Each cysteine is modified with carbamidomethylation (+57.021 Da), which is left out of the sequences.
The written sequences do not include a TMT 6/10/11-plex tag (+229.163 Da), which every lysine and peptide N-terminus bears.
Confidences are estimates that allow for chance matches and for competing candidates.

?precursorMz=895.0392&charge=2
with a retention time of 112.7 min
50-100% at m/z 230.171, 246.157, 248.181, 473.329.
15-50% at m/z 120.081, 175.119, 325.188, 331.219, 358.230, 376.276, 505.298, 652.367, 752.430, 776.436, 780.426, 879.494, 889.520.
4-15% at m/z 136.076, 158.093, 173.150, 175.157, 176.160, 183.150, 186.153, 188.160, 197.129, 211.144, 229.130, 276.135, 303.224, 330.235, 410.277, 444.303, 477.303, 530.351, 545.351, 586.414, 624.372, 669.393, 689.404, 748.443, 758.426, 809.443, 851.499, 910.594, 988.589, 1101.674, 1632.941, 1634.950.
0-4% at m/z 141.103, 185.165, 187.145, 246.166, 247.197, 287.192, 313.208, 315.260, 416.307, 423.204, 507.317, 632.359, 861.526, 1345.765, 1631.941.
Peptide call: TLTSGSLVLLTLDAR (0.99)
Molecular formula: C76[13C]4H142N19[15N]O25 | Calculated mass: 1788.0560 Da | Mass error: +4.4 ppm | Bonds covered: 10 of 14 | Species: Mus musculus | Observed mass: 1788.064 Da | Order taken from the database: S4-G5, L10-D13
Assignments:
whole tag 230.171
y2 246.157
b1 331.219
b7 889.520
y1 175.119
b6 776.436
a1 303.224
b8 988.589
b2 444.303
b6-18 758.426
y1-17 158.093
y2-17 229.130
b9 1101.674
b5 689.404
a6 748.443
b3 545.351
a7 861.526
y9(2+) 507.317
a2 416.307
y13 1345.765

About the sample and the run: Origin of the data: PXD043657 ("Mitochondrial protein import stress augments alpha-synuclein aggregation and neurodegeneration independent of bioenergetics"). Sample species: Mus musculus. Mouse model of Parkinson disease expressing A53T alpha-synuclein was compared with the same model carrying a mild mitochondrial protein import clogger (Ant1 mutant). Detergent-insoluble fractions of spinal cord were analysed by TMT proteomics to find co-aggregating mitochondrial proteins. Sample conditions: material: spinal cord, Triton X-100 insoluble fraction; extract: 0.5% Triton X-100 insoluble fraction. Cleavage enzyme: trypsin. Spectra were acquired on Orbitrap Fusion Lumos.